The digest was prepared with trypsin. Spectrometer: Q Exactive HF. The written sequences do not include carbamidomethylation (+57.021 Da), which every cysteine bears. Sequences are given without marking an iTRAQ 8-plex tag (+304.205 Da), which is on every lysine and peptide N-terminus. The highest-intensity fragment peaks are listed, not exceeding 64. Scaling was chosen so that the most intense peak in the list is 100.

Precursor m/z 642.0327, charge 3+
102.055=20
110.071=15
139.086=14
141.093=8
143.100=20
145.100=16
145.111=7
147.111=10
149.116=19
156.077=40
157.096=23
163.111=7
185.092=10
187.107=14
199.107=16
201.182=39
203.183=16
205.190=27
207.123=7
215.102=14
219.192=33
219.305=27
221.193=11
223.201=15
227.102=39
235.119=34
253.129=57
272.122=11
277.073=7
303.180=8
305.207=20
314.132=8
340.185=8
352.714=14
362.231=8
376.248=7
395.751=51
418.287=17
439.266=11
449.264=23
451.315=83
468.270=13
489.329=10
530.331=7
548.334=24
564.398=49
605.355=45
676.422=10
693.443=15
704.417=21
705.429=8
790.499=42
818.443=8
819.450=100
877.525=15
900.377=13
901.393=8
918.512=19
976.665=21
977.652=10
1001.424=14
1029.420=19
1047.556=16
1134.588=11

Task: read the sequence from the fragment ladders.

The precursor, m/z 642.0327 with charge state 3+, has neutral mass 1923.076 Da.

y ladder from the C-terminus, baseline water + proton = 19.018:
y1 451.315: +432.297 = K(+304.21)
y2 564.398: +113.083 = L/I
y3 693.443: +129.045 = E
y4 790.499: +97.056 = P
y5 877.525: +87.026 = S
Mass difference, last y ion to MH+: 1046.56 = unidentified residues

b ladder, read from the N-terminal end, beginning with a proton (1.007):
b1 362.231: +361.224 = G with the terminal +304.21
b2 449.264: +87.033 = S
b3 548.334: +99.070 = V
b4 605.355: +57.021 = G
b5 704.417: +99.062 = V
b6 819.450: +115.033 = D
b7 918.512: +99.062 = V
b8 1047.556: +129.044 = E
b9 1134.588: +87.032 = S

Matched to GSVGVDVESPEIK, 1923.077 Da calc. The mass differences alone cannot distinguish L from I.

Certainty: confident
Fragment annotation: 451.315 y1, 564.398 y2, 693.443 y3, 790.499 y4, 395.751 y4^2, 877.525 y5, 439.266 y5^2, 362.231 b1, 449.264 b2, 548.334 b3, 605.355 b4, 704.417 b5, 819.450 b6, 918.512 b7, 1047.556 b8, 1134.588 b9, 676.422 y3-NH3, 157.096 int(VG), 185.092 int(SP), 187.107 int(SV), 199.107 int(PE-CO), 215.102 int(VD), 227.102 int(PE), 272.122 int(GVD), 314.132 int(ESP), 340.185 int(PEI), 102.055 Imm-E